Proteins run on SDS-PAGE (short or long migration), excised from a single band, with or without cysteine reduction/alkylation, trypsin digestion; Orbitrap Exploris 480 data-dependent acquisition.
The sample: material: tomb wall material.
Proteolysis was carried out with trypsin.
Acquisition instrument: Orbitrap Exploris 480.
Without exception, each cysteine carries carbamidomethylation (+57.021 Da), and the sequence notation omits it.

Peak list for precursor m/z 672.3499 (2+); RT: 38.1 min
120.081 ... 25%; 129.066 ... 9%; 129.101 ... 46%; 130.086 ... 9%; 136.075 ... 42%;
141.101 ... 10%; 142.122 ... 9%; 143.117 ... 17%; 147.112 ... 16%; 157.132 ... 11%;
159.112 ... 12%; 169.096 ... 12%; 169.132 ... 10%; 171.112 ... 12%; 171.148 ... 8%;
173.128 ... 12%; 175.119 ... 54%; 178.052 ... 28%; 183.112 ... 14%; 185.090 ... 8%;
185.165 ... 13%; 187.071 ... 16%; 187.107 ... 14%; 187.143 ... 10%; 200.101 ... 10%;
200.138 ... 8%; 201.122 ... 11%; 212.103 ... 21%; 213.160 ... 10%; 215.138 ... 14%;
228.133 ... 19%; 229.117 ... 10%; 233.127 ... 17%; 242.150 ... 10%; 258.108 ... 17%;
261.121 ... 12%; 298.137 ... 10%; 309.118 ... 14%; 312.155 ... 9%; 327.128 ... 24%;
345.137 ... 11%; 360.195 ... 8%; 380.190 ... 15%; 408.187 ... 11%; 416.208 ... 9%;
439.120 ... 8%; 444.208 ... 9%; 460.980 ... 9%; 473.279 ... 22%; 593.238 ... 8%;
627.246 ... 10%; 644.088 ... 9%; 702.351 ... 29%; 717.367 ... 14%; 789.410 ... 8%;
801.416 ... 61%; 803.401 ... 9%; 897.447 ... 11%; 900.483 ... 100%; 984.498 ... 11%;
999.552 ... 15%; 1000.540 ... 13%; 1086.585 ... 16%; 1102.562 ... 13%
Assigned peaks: [(175.119, "y1"), (187.071, "b2"), (228.133, "internal-LGG"), (258.108, "b3"), (327.128, "b4-H2O"), (345.137, "b4"), (360.195, "y4"), (444.208, "b5"), (473.279, "y5"), (702.351, "y7"), (801.416, "y8"), (900.483, "y9"), (984.498, "b10"), (999.552, "y10"), (1086.585, "y11")]
Potential peptides:
* EGASVVVNDLGGAR (confidence 0.99)
Explained intensity: 39%
Bond coverage: 9 of 13
Measured neutral mass: 1342.685 Da
Residues the ladder does not order: E1-G2, N8-D9, G11-A13